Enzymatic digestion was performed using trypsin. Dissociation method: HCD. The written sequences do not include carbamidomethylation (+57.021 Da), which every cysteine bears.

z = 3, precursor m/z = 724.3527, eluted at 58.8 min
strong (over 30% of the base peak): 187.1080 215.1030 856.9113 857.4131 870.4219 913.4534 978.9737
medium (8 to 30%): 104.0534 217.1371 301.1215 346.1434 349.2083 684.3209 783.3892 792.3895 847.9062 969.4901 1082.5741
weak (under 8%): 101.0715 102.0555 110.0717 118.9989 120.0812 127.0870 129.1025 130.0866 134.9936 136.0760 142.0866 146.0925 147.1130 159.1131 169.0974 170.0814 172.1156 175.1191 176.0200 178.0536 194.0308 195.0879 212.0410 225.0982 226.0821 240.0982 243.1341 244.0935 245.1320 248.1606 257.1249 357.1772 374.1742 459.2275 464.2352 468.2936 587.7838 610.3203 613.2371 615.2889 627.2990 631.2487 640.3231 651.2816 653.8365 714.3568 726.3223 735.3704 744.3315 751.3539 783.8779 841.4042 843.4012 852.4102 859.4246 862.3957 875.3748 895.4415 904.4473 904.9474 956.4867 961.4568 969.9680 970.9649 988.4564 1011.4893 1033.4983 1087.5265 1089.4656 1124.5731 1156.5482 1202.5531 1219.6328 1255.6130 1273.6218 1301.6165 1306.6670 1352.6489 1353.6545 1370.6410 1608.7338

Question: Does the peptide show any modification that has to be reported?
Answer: No, none.

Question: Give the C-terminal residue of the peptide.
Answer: It is lysine (K).

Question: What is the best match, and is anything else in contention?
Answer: DVMLENYSHLVSVGYDTTK
How sure: 0.99

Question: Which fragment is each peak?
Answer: 102.0555 = E immonium, 104.0534 = M immonium, 110.0717 = H immonium, 129.1025 = y1-H2O, 130.0866 = y1-NH3, 136.0760 = Y immonium, 147.1130 = y1, 187.1080 = a2, 215.1030 = b2, 217.1371 = internal ML-CO, 225.0982 = internal SH, 226.0821 = internal EN-H2O, 243.1341 = internal LE, 244.0935 = internal EN, 245.1320 = internal ML, 248.1606 = y2, 346.1434 = b3, 349.2083 = y3, 357.1772 = internal LEN, 374.1742 = internal MLE, 459.2275 = b4, 464.2352 = y4, 610.3203 = y11++, 627.2990 = y5, 653.8365 = y12++, 684.3209 = y6, 735.3704 = y13++, 783.3892 = y7, 783.8779 = y14-NH3++, 792.3895 = y14++, 847.9062 = y15-H2O++, 852.4102 = y8-H2O, 856.9113 = y15++, 857.4131 = y15++ isotope, 870.4219 = y8, 904.4473 = y16-H2O++, 904.9474 = y16-NH3++, 913.4534 = y16++, 969.4901 = y9, 969.9680 = y17-H2O++, 978.9737 = y17++, 1082.5741 = y10, 1089.4656 = b9, 1202.5531 = b10, 1219.6328 = y11, 1273.6218 = a11, 1301.6165 = b11, 1306.6670 = y12, 1370.6410 = b12-H2O